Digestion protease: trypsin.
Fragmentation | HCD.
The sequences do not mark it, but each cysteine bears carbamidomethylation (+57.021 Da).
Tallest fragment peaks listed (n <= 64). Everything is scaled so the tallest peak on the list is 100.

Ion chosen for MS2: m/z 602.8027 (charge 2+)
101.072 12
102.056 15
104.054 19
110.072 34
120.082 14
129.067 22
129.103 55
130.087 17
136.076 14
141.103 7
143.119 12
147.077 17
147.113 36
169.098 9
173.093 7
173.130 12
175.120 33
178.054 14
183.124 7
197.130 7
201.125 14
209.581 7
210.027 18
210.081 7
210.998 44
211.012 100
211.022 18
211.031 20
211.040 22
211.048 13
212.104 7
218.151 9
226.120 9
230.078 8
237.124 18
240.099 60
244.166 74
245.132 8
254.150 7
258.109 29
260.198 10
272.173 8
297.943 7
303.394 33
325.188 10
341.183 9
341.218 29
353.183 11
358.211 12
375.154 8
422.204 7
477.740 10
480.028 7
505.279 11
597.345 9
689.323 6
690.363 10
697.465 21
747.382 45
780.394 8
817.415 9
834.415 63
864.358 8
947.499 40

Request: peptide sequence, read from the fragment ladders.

Converting the precursor at m/z 602.8027 (2+) to neutral mass gives 1203.591 Da.

Beginning at water plus a proton (19.018), read the y ions from the C-terminus:
y1 147.113: +128.095 = K
y2 244.166: +97.053 = P
y3 358.211: +114.045 = N
y4 505.279: +147.068 = F
y6 690.363: +185.084 = a gap (could be A + N, or G + Q, in either order)
y7 747.382: +57.019 = G
y8 834.415: +87.033 = S
y9 947.499: +113.084 = L/I
Final y -> MH+: 257.10 = a gap (could be A + W, or C(+57.02) + P, or E + Q, in either order)

Putting the steps together: [257.10 Da]LSG[185.084 Da]FNPK. This is not a full sequence. L is written for L/I.

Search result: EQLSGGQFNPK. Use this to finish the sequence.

EQ accounts for the 257.10 gap (calc. 257.101).
GQ accounts for the 185.084 gap (calc. 185.080).
Calculated mass 1203.588 Da; observed 1203.591 Da.

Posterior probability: 0.99
Interpreted peaks:
m/z 101.072: Imm-Q
m/z 102.056: a1
m/z 120.082: Imm-F
m/z 129.103: y1-H2O
m/z 130.087: y1-NH3
m/z 147.113: y1
m/z 240.099: b2-H2O
m/z 244.166: y2
m/z 258.109: b2
m/z 341.183: y3-NH3
m/z 353.183: b3-H2O
m/z 358.211: y3
m/z 505.279: y4
m/z 690.363: y6
m/z 747.382: y7
m/z 834.415: y8
m/z 947.499: y9